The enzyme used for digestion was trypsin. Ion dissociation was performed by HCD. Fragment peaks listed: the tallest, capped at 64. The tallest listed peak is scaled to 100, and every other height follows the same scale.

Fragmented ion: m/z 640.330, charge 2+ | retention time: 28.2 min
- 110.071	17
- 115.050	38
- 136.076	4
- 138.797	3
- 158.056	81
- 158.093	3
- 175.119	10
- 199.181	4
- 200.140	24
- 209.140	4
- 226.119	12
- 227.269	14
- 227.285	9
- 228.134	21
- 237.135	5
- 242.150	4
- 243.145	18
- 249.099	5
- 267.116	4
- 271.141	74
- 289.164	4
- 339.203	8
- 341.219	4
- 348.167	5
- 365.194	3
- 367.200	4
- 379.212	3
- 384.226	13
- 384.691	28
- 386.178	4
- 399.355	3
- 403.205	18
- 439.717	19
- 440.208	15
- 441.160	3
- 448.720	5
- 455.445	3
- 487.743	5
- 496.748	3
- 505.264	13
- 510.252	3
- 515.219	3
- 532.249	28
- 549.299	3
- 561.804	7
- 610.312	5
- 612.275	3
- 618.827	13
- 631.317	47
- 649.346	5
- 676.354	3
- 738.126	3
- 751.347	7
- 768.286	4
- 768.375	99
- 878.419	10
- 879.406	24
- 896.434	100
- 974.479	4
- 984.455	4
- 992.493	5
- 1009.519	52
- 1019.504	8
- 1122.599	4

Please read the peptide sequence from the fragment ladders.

The precursor sits at m/z 640.330 with charge 2+, so the neutral mass is 1278.645 Da.

Reading from the C-terminal end, the y series starts at water plus a proton (19.018):
y1 175.119: +156.101 = R
y2 289.164: +114.045 = N
y3 403.205: +114.041 = N
y4 532.249: +129.044 = E
y5 631.317: +99.068 = V
y6 768.375: +137.058 = H
y7 896.434: +128.059 = Q
y8 1009.519: +113.085 = L/I
y9 1122.599: +113.080 = L/I
Delta (MH+ - last y): 157.05 = N with the terminal +43.01

The b ladder begins at 1.007 (a proton) and is read from the N-terminus:
b1 158.056: +157.049 = N with the terminal +43.01
b2 271.141: +113.085 = L/I
b3 384.226: +113.085 = L/I
b5 649.346: +265.120 = a gap (could be H + Q, in either order)

It matches (+43.01)-NIIQHVENNR, which is 1278.643 Da by calculation. Telling L from I takes more than these masses.

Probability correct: 90%
What each peak is: 110.071 -> immonium H | 158.056 -> b1 | 158.093 -> y1-NH3 | 175.119 -> y1 | 209.140 -> int(HV-CO) | 237.135 -> int(HV) | 242.150 -> int(IQ) | 243.145 -> a2 | 271.141 -> b2 | 289.164 -> y2 | 365.194 -> int(QHV) | 367.200 -> b3-NH3 | 379.212 -> int(IQH) | 384.226 -> b3 | 384.691 -> y6 2+ | 386.178 -> y3-NH3 | 403.205 -> y3 | 439.717 -> y7-H2O 2+ | 440.208 -> y7-NH3 2+ | 448.720 -> y7 2+ | 487.743 -> b8-NH3 2+ | 496.748 -> y8-NH3 2+ | 505.264 -> y8 2+ | 515.219 -> y4-NH3 | 532.249 -> y4 | 561.804 -> y9 2+ | 631.317 -> y5 | 649.346 -> b5 | 751.347 -> y6-NH3 | 768.375 -> y6 | 878.419 -> y7-H2O | 879.406 -> y7-NH3 | 896.434 -> y7 | 974.479 -> b8-NH3 | 992.493 -> y8-NH3 | 1009.519 -> y8 | 1122.599 -> y9